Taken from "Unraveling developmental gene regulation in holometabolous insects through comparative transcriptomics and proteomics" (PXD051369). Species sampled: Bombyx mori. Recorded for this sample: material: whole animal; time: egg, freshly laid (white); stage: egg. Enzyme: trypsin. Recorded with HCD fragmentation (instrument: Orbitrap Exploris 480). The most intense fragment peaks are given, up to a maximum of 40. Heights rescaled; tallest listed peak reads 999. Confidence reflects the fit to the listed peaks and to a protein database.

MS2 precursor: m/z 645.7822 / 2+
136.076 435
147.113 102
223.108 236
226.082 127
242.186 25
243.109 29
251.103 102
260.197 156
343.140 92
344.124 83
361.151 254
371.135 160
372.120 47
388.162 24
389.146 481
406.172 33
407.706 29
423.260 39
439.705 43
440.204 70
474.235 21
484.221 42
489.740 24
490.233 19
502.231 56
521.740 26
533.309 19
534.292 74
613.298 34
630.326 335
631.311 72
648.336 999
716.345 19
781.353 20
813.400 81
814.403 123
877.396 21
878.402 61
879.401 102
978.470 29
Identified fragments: no ion series assigned
Suggested sequence: no reliable match
Neutral mass: 1289.550 Da